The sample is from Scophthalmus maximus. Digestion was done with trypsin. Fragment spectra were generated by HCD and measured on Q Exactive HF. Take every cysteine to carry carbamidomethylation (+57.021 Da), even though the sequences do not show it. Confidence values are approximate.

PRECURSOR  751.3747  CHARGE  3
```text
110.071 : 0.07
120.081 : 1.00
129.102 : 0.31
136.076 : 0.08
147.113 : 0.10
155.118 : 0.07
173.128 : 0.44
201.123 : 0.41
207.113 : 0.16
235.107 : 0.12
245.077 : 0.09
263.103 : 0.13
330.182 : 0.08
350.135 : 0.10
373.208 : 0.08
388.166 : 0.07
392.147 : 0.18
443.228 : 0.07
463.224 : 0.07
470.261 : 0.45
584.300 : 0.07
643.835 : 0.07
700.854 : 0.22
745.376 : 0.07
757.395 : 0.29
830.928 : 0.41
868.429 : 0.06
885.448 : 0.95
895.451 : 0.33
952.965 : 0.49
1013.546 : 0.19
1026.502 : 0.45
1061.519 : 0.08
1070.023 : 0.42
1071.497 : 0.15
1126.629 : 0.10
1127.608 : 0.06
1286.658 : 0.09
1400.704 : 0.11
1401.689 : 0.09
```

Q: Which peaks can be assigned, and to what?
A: y(1) +K 147.113, y(3) +PE 373.208, y(4) +P 470.261, y(5) +N 584.300, y(8) +PGF 885.448, y(8)^2 443.228, y(9) +K 1013.546, y(10) +L 1126.629, y(11) +C 1286.658, y(11)^2 643.835, y(12) +N 1400.704, y(12)^2 700.854, y(13)^2 +L 757.395, y(14)^2 +F 830.928, y(15)^2 +E 895.451, y(16)^2 +D 952.965, y(17)^2 +F 1026.502, y(18)^2 +S 1070.023, b(2) +LS 201.123, b(4) +FD 463.224, y(1)-H2O 129.102, y(8)-NH3 868.429, b(3)-H2O 330.182, a(2) 173.128, p-H2O^3 745.376, internal SF-CO 207.113, internal SF 235.107, internal DE 245.077, internal FD 263.103, internal SFD 350.135, internal LNC 388.166, internal FDE 392.147, immonium F 120.081

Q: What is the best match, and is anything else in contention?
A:
- LSFDEFLNCLKPGFNPPEK 0.99